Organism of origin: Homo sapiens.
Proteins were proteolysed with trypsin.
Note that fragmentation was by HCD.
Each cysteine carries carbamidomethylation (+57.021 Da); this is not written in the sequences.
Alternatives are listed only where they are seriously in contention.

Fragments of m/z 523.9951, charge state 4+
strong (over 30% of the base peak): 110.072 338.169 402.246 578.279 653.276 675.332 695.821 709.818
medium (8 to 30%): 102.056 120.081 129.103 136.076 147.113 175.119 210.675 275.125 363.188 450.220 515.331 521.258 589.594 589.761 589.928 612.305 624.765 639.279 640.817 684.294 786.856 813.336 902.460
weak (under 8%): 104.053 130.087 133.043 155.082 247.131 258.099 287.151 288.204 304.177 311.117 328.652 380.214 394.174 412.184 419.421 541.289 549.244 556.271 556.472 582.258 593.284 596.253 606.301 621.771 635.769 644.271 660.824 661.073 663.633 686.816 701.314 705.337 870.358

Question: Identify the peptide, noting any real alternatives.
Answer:
#1 FRYGCEGPSHGGLPGASSEK: almost certain

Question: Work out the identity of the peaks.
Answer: 147.113: y(1) | 363.188: y(3) | 450.220: y(4) | 521.258: y(5) | 578.279: y(6) | 675.332: y(7) | 338.169: y(7)^2 | 902.460: y(10) | 612.305: y(13)^2 | 640.817: y(14)^2 | 705.337: y(15)^2 | 304.177: b(2) | 684.294: b(5) | 813.336: b(6) | 870.358: b(7) | 596.253: b(10)^2 | 624.765: b(11)^2 | 653.276: b(12)^2 | 709.818: b(13)^2 | 786.856: b(15)^2 | 129.103: y(1)-18 | 130.087: y(1)-17 | 287.151: b(2)-17 | 644.271: b(12)-18^2 | 155.082: int GP | 102.056: imm. E | 110.072: imm. H | 120.081: imm. F | 133.043: imm. C(cam) | 136.076: imm. Y

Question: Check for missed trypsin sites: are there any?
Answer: 1 missed: after R2.

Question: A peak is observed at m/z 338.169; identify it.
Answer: m/z 338.169, ion y(7)^2, the last 7 residues (PGASSEK), charge 2+.

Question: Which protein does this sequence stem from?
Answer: Nuclear factor NF-kappa-B p100 subunit (NFKB2, Q00653), residues 53 to 72.